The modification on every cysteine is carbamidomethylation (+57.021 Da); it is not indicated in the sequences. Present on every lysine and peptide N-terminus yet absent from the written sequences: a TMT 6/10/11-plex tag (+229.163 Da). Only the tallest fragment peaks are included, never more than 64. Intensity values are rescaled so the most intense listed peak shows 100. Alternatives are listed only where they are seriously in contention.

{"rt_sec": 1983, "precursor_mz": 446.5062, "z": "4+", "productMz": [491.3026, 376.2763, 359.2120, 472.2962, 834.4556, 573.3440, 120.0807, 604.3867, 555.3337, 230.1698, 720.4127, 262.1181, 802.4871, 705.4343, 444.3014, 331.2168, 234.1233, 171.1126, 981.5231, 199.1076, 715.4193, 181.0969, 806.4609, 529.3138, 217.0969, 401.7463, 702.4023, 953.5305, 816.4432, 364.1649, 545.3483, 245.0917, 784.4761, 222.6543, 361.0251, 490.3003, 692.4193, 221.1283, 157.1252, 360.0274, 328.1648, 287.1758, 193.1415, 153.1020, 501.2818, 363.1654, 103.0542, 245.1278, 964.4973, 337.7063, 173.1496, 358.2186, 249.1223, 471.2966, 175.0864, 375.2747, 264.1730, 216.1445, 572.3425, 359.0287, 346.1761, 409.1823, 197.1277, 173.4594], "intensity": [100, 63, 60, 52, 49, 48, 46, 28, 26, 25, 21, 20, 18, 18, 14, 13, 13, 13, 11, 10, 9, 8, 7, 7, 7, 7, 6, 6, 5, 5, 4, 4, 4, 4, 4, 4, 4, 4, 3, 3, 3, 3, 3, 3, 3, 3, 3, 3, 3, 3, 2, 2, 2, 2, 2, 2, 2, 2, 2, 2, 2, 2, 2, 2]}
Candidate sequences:
* EITFNFPTIDK (0.99)
PTMs: only the fixed ones; Elemental formula: C78[13C]8H133N15[15N]2O23; Mass error: -0.7 ppm; Intensity explained: 89%; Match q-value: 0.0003; From protein: Ribulose bisphosphate carboxylase large chain (rbcL, O03042); Stretches of unproven order: none
Assignments: [(376.28, "y1"), (491.30, "y2"), (604.39, "y3"), (705.43, "y4"), (802.49, "y5"), (401.75, "y5++"), (359.21, "b1"), (472.30, "b2"), (573.34, "b3"), (720.41, "b4"), (834.46, "b5"), (981.52, "b6"), (784.48, "y5-H2O"), (555.33, "b3-H2O"), (702.40, "b4-H2O"), (816.44, "b5-H2O"), (964.50, "b6-NH3"), (331.22, "a1"), (444.30, "a2"), (545.35, "a3"), (692.42, "a4"), (806.46, "a5"), (953.53, "a6"), (171.11, "internal-PT-CO"), (181.10, "internal-PT-H2O"), (199.11, "internal-PT"), (221.13, "internal-TF-CO"), (234.12, "internal-FN-CO"), (245.13, "internal-FP"), (249.12, "internal-TF"), (262.12, "internal-FN"), (328.16, "internal-FPT-H2O"), (346.18, "internal-FPT"), (363.17, "internal-TFN"), (120.08, "imm. F"), (230.17, "cleaved tag")]

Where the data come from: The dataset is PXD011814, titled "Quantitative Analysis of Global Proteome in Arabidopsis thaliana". The biological material was derived from Arabidopsis thaliana. Recorded for this sample: material: seedling. The peptides result from digestion with trypsin. Peptides were fragmented with HCD and the spectra were recorded on Q Exactive.